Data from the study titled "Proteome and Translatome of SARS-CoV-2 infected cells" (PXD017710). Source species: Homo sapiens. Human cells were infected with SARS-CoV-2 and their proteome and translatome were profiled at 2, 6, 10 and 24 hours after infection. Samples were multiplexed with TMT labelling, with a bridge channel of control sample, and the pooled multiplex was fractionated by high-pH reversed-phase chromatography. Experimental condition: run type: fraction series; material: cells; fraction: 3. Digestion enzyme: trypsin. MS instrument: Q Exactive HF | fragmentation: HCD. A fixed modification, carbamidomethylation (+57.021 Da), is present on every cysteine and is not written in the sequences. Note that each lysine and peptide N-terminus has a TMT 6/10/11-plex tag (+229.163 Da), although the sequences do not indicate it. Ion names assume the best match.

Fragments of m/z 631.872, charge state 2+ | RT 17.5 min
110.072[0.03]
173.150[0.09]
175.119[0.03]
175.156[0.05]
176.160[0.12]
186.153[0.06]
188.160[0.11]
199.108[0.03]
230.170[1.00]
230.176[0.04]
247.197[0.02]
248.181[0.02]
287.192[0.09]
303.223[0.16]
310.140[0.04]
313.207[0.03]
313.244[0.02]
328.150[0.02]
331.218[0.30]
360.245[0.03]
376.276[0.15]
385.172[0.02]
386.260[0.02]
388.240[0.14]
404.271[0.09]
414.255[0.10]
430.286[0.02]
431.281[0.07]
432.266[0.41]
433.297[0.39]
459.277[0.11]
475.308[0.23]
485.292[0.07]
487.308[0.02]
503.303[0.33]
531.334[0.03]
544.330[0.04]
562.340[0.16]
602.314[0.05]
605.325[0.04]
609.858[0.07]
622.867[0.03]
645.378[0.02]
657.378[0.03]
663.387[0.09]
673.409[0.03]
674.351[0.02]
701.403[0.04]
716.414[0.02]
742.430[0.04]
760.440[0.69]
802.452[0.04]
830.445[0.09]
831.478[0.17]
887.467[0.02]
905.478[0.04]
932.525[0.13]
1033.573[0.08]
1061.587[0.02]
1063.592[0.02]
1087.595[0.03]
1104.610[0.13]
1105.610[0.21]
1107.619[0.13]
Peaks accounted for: internal-PT (199.11) | cleaved tag (230.17) | a1 (303.22) | internal-PTE-H2O (310.14) | internal-PTE (328.15) | b1 (331.22) | y1 (376.28) | internal-PTEG (385.17) | a2 (404.27) | b2-H2O (414.26) | b2 (432.27) | y2 (433.30) | a3 (475.31) | b3-H2O (485.29) | b3 (503.30) | y3-H2O (544.33) | y3 (562.34) | p-H2O++ (622.87) | y4-H2O (645.38) | y4 (663.39) | a5 (673.41) | b5 (701.40) | y5-H2O (742.43) | y5 (760.44) | a6 (802.45) | b6 (830.45) | y6 (831.48) | b7 (887.47) | y7 (932.53)
Top candidate: TTAPTEGK
ID confidence: very high, 99%
Molecular formula: C49[13C]8H97N11[15N]2O18; Calculated monoisotopic mass: 1261.7284 Da; Cleavages seen: 7 of 7; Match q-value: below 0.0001; Organism: Homo sapiens